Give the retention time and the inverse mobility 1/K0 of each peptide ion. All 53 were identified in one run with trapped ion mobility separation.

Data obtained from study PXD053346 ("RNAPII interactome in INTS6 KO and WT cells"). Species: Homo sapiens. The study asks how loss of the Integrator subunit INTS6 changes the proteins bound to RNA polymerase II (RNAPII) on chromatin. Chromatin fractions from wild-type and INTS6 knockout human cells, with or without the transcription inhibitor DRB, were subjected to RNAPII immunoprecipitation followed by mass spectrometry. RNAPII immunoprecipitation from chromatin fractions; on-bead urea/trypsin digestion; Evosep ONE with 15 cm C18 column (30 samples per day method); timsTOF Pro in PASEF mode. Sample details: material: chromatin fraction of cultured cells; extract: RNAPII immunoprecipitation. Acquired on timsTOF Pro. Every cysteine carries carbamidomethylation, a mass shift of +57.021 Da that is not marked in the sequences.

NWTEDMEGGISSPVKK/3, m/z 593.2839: 22.2 min, 1/K0 0.888
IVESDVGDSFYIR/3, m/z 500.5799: 27.4 min, 1/K0 0.807
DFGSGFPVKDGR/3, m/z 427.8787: 20.0 min, 1/K0 0.713
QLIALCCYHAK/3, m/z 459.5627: 20.3 min, 1/K0 0.778
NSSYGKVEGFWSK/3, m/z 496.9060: 21.3 min, 1/K0 0.725
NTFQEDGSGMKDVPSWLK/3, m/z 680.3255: 28.5 min, 1/K0 0.847
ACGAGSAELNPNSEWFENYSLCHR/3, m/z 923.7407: 29.8 min, 1/K0 1.026
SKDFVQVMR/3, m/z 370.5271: 16.2 min, 1/K0 0.719
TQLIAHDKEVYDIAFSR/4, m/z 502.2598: 25.0 min, 1/K0 0.847
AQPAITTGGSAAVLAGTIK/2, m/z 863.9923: 27.5 min, 1/K0 1.095
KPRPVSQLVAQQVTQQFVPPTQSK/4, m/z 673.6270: 26.0 min, 1/K0 0.843
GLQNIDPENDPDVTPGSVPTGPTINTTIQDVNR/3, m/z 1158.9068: 31.8 min, 1/K0 1.078
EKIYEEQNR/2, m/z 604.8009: 7.6 min, 1/K0 0.868
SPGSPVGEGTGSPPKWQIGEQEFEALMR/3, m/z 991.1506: 36.8 min, 1/K0 0.999
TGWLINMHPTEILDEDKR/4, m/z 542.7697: 31.4 min, 1/K0 0.819
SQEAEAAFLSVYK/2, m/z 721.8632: 28.8 min, 1/K0 0.969
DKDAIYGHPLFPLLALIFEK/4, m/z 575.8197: 42.9 min, 1/K0 0.862
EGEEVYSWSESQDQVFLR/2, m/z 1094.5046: 32.6 min, 1/K0 1.170
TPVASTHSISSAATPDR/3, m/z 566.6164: 12.2 min, 1/K0 0.805
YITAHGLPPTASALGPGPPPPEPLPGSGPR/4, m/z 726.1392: 29.0 min, 1/K0 0.980
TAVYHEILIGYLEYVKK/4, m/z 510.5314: 34.4 min, 1/K0 0.825
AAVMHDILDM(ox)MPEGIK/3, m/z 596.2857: 31.1 min, 1/K0 0.821
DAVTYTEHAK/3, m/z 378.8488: 8.8 min, 1/K0 0.713
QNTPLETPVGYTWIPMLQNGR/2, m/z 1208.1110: 42.0 min, 1/K0 1.233
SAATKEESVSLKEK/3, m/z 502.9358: 7.9 min, 1/K0 0.789
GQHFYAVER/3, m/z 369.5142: 12.3 min, 1/K0 0.696
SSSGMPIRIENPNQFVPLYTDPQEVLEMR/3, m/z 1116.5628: 41.3 min, 1/K0 1.074
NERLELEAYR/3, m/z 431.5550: 17.6 min, 1/K0 0.793
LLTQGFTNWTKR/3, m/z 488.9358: 24.7 min, 1/K0 0.761
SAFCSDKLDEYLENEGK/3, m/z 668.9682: 26.7 min, 1/K0 0.891
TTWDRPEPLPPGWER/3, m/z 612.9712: 25.2 min, 1/K0 0.830
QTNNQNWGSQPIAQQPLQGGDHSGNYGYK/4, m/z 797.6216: 20.6 min, 1/K0 0.956
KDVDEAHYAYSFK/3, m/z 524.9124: 15.4 min, 1/K0 0.837
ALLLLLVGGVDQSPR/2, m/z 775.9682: 42.3 min, 1/K0 1.109
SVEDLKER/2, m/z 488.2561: 8.2 min, 1/K0 0.819
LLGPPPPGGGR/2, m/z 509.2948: 16.0 min, 1/K0 0.815
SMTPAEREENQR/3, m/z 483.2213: 6.9 min, 1/K0 0.736
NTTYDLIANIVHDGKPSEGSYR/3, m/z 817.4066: 31.8 min, 1/K0 0.992
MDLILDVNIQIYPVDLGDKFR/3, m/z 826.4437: 42.7 min, 1/K0 0.982
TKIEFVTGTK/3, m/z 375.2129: 15.6 min, 1/K0 0.702
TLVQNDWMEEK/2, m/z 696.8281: 24.0 min, 1/K0 0.944
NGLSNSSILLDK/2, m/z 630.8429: 23.3 min, 1/K0 0.925
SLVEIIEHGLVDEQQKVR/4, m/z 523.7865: 36.2 min, 1/K0 0.784
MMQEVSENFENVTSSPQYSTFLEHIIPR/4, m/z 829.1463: 42.2 min, 1/K0 1.005
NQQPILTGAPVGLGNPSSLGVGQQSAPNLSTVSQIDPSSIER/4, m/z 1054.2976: 38.9 min, 1/K0 0.997
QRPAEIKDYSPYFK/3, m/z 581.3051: 18.9 min, 1/K0 0.874
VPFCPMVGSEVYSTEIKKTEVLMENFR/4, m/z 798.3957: 41.4 min, 1/K0 0.972
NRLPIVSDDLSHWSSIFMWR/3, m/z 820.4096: 42.4 min, 1/K0 0.926
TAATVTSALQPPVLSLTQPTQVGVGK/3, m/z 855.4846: 36.4 min, 1/K0 0.958
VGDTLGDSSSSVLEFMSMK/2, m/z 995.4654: 39.3 min, 1/K0 1.129
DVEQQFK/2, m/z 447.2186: 12.7 min, 1/K0 0.769
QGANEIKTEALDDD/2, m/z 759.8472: 15.9 min, 1/K0 0.968
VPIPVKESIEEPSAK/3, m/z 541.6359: 19.1 min, 1/K0 0.827